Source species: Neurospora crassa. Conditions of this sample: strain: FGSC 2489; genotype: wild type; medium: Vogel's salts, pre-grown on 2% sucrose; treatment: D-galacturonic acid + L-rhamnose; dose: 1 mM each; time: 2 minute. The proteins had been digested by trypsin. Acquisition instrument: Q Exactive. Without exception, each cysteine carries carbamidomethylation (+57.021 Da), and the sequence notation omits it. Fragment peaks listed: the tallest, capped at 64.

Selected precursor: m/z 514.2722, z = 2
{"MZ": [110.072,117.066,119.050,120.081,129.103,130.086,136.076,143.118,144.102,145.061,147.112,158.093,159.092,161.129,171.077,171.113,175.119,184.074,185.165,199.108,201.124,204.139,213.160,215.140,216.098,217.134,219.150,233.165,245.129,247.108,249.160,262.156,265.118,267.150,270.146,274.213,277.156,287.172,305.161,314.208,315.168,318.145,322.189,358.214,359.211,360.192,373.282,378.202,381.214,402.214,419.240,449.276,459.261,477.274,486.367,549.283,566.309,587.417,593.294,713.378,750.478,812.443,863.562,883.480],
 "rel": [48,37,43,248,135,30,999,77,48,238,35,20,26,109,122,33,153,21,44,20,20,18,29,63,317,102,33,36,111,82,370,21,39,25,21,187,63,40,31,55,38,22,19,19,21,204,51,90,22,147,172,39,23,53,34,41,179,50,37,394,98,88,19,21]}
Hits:
1. SGAVFFPFR 0.99
Modified residues: none | Formula: C51H70N12O11 | Precursor error: +1.1 ppm | Explained intensity: 36% | Bonds covered: 7 of 8 | Stretches of unproven order: S1-G2
Peak identities: 175.119 (y1) | 322.189 (y2) | 419.240 (y3) | 566.309 (y4) | 713.378 (y5) | 812.443 (y6) | 883.480 (y7) | 145.061 (b2) | 216.098 (b3) | 315.168 (b4) | 158.093 (y1-NH3) | 305.161 (y2-NH3) | 402.214 (y3-NH3) | 549.283 (y4-NH3) | 117.066 (a2) | 287.172 (a4) | 120.081 (imm. F)